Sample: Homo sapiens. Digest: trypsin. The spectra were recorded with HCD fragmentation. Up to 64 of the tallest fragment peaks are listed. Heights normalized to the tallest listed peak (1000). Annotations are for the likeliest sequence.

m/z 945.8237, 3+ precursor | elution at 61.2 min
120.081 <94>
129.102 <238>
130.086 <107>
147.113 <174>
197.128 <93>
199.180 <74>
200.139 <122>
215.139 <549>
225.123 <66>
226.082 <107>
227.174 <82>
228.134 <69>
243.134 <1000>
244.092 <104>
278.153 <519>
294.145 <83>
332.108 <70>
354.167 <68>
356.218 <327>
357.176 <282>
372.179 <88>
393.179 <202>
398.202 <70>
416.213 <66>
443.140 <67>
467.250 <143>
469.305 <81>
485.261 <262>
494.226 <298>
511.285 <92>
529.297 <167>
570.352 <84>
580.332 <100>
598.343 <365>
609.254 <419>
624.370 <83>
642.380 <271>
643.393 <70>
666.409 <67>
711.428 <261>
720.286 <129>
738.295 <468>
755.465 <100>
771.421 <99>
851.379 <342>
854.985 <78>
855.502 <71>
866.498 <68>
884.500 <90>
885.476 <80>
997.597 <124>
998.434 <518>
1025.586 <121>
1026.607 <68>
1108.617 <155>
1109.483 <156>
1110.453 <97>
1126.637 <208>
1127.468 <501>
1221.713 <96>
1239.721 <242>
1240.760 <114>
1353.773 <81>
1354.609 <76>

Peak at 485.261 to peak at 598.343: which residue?
Subtraction gives 113.082, which matches the residue mass of leucine or isoleucine (L/I) (113.084).

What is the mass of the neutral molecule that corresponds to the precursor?
2834.449 Da, the result of (m/z minus 1.00728) times 3.

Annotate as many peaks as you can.
- 243.134: b2
- 215.139: a2
- 278.153: y2
- 738.295: y6
- 609.254: y5
- 598.343: b5
- 851.379: y7
- 356.218: b3
- 494.226: y4
- 357.176: internal-LEN
- 485.261: b4
- 711.428: b6
- 1239.721: b11
- 129.102: y1-H2O
- 1126.637: b10
- 393.179: y3
- 147.113: y1
- 1109.483: y9-H2O
- 1108.617: b10-H2O
- 467.250: b4-H2O
- 720.286: y6-H2O
- 997.597: a9
- 200.139: internal-NI-CO
- 1025.586: b9
- 226.082: internal-EN-H2O
- 130.086: y1-NH3
- 244.092: internal-EN
- 580.332: b5-H2O
- 1110.453: y9-NH3
- 1221.713: b11-H2O
- 120.081: imm(F)
- 570.352: a5
- 227.174: internal-LL
- 469.305: internal-IELL
- 854.985: b15^2
- 1354.609: y11
- 199.180: internal-LL-CO
- 332.108: internal-DTD
- 228.134: internal-NI
- 225.123: b2-H2O
- 416.213: internal-KGET

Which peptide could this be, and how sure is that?
LEIELLKGETILENIEFLEDTDMK
Estimated confidence: 0.99
Also possible: none

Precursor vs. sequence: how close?
Calculation gives m/z 945.8243, hence an error of -0.6 ppm.